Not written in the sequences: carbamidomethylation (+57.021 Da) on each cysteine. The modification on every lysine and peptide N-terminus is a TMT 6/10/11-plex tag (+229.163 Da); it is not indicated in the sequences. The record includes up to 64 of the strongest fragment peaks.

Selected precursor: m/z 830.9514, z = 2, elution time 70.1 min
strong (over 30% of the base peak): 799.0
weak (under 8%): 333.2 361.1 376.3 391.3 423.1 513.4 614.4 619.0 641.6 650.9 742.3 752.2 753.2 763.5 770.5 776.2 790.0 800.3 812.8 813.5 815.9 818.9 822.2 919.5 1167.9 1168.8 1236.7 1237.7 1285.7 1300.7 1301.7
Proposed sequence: MPSM[Oxidation]NIQTHK (very likely, 90%)
Molecular formula: C65[13C]8H123N17[15N]2O20S2
Calculated monoisotopic mass: 1659.8842 Da
Bonds covered: 5 of 9
Protein: Neuroblast differentiation-associated protein AHNAK (AHNAK, Q09666)
Residues: 1569-1578
Taxon: Homo sapiens
Precursor neutral mass: 1659.888 Da
Ion assignments:
376.3 → y1
513.4 → y2
614.4 → y3
1300.7 → y9
650.9 → y9++
361.1 → b1
919.5 → b6
333.2 → a1
822.2 → precursor-H2O++
1301.7 → y9 isotope

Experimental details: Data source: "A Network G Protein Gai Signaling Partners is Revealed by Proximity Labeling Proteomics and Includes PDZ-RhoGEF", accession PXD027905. Sample source (organism): Homo sapiens. Digest: trypsin. The peptide ions were fragmented by CID; the mass spectrometer was Orbitrap Fusion. MS2 resolution: low (0.5 m/z tolerance).